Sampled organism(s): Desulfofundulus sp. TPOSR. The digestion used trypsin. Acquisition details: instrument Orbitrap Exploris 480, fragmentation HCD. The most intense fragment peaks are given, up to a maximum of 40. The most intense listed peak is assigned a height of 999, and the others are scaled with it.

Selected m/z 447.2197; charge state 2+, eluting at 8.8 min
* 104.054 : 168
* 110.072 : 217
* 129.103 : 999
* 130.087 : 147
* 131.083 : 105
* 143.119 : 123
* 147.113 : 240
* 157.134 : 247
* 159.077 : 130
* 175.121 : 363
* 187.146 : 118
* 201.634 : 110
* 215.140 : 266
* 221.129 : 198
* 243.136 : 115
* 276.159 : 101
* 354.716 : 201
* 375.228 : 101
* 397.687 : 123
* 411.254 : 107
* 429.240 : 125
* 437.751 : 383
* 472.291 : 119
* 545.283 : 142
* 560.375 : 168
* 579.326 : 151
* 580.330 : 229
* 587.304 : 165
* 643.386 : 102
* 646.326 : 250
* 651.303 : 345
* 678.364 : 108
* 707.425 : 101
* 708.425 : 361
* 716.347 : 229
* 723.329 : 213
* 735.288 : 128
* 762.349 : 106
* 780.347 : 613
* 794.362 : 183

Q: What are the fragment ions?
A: y_1-H2O 129.103; y_6 780.347; y_5 651.303; a_2 215.140; y_1 147.113; y_6-CH4SO 716.347; imm M 104.054; y_5-CH4SO 587.304; y_1-NH3 130.087; b_2 243.136; y_6-H2O 762.349; y_2 276.159; y_3 375.228

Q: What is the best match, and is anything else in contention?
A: IEEM[+15.9949]VEK
Probability: 0.99

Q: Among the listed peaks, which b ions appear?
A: b2.

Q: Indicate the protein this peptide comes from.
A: Ribonuclease Y (rny, A0A1M6B8V6, Desulfofundulus thermosubterraneus), residues 276 to 282.

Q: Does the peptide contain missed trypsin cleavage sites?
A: No missed cleavages.